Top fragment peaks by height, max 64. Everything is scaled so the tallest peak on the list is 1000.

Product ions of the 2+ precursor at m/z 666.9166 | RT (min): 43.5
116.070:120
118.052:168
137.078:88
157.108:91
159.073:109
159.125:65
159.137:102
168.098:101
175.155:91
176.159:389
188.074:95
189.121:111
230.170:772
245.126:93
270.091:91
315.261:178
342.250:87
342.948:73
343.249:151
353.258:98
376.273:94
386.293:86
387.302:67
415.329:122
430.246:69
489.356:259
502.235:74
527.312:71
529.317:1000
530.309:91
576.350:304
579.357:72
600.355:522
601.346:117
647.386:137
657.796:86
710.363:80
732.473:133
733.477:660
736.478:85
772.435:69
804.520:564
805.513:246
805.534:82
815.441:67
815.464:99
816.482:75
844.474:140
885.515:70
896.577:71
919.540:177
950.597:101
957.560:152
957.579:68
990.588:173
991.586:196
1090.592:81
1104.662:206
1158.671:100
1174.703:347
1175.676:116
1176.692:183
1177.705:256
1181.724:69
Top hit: [TMT6plex]-LADAPFIK[TMT6plex]
Confidence: high
Modified residues: a TMT 6/10/11-plex tag on the N-terminus and a TMT 6/10/11-plex tag on K8 | Formula: C58[13C]8H107N11[15N]2O15 | Calculated monoisotopic mass: 1331.8219 Da | Precursor mass error: -2.4 ppm | Matched intensity: 48% | Cleavages seen: 6 of 7 | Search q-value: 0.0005
Matched peaks: b3 529.317; intact tag 230.170; y4 733.477; y5 804.520; b4 600.355; y2 489.356; y7 isotope 991.586; a1 315.261; y6 919.540; y7 990.588; b7 957.560; b1 343.249; b6 844.474; y1 376.273; a2 386.293; a6 816.482

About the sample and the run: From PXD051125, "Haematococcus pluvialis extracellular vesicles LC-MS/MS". Sample conditions: organism: Haematococcus pluvialis; material: extracellular vesicles from culture medium; treatment: high light (350 µmol/m2/s) and sodium acetate (45 mM) stress; extract: exosome protein extraction kit, tryptic peptides; method: TMT labelling, HPLC fractionation, LC-MS/MS. The digestion used trypsin.